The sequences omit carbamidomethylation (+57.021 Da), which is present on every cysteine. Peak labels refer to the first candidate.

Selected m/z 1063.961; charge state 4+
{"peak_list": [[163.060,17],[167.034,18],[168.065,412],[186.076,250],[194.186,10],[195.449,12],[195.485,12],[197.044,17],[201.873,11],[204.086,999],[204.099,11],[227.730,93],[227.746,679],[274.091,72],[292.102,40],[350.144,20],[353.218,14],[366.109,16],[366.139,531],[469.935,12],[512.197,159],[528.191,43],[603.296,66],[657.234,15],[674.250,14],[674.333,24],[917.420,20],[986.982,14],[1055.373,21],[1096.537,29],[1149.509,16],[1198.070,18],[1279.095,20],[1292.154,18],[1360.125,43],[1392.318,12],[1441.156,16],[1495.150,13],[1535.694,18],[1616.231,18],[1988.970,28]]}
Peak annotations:
603.296  y5
674.333  y6 +A
917.420  y8 +NE
1149.509  y10 +TM
353.218  b4-H2O
168.065  HexNAc-2H2O
186.076  HexNAc-H2O
204.086  HexNAc
274.091  NeuAc-H2O
292.102  NeuAc
366.139  HexHexNAc
512.197  HexHexNAcFuc
528.191  Hex2HexNAc
657.234  HexHexNAcNeuAc
1096.537  Y1 2+
1198.070  Y2 2+
1279.095  Y3 2+
1360.125  Y4 2+
1441.156  Y5 2+
1988.970  Y0
Rank 1: AVISLLN[Glycan:HexNAc5Hex5Fuc1NeuAc1]ETMNEAPEETK at M+1 [strong]
PTMs: an N-glycan of composition HexNAc5Hex5Fuc1NeuAc1 on N7 | Share of listed intensity explained: 73% | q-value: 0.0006 | Observed mass: 4251.815 Da (M+1 peak) | Order taken from the database: A1-E8, T9-M10, N11-E12, P14-K18

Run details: Proteins were proteolysed with trypsin. Fragmentation = HCD.